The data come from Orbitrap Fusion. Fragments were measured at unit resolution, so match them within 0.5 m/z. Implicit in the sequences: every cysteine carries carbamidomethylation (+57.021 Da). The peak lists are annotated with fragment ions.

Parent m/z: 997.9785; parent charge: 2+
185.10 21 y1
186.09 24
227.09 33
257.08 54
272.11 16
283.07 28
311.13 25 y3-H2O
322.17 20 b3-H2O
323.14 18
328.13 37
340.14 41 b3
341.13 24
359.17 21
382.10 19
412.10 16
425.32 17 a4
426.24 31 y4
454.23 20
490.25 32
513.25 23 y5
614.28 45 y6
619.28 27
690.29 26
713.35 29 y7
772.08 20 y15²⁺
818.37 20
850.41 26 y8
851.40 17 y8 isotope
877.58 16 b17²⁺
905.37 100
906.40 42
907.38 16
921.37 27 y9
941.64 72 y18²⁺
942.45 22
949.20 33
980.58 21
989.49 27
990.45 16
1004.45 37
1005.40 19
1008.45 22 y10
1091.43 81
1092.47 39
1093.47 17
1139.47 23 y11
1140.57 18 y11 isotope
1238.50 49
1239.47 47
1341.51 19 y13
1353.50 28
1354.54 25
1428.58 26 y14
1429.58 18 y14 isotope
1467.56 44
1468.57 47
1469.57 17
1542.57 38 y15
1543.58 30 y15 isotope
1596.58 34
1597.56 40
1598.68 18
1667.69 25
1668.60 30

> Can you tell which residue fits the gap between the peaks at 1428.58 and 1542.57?
The gap comes to 113.99. The residue that fits is asparagine (N), residue mass 114.04.

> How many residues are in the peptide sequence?
Peptide length = 19 residues.

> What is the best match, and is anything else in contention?
IPEINSSDMSAHVTSPSGR(+10.01)
Confidence: 0.99
Runners-up: -

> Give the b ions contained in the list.
b3 and b17.

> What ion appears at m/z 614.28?
m/z: 614.28 | Ion: y6 | Description: the last 6 residues (TSPSGR), charge 1+

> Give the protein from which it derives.
Filamin-B (FLNB, O75369), residues 2121 to 2139.

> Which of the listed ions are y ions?
y1, y4, y5, y6, y7, y8, y9, y10, y11, y13, y14, y15 and y18.